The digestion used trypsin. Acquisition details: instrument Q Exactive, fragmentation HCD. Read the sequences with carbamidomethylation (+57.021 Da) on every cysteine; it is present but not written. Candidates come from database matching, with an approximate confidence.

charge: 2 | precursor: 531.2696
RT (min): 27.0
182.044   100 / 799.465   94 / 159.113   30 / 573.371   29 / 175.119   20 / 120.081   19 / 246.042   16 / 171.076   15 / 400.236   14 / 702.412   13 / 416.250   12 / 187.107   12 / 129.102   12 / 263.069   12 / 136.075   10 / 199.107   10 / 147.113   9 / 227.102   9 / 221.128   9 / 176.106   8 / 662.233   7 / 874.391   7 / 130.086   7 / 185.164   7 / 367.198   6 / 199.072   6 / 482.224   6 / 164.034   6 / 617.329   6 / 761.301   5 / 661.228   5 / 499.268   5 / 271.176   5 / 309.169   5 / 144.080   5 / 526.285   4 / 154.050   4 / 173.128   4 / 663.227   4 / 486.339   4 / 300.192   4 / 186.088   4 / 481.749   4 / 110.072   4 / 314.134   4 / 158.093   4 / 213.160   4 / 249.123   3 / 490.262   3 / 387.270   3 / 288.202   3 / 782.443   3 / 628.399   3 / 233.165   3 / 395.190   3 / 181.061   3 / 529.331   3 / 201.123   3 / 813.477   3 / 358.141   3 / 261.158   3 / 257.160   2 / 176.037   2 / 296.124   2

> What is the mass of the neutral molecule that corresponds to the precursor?
1060.525 Da, found by subtracting 1.00728 from the m/z and multiplying the difference by 2.

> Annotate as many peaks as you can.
[(158.093, "y1-NH3+"), (175.119, "y1+"), (199.072, "b2-CH4SO+"), (257.160, "y2-NH3+"), (263.069, "b2+"), (296.124, "b3-CH4SO+"), (300.192, "int(SVL)"), (314.134, "int(PES)"), (387.270, "y3+"), (400.236, "y7++"), (486.339, "y4+"), (499.268, "precursor-CH4SO++"), (526.285, "int(PESVL)"), (573.371, "y5+"), (702.412, "y6+"), (782.443, "y7-NH3+"), (799.465, "y7+")]

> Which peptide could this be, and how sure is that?
DM(ox)PESVLVR (confident, 99%)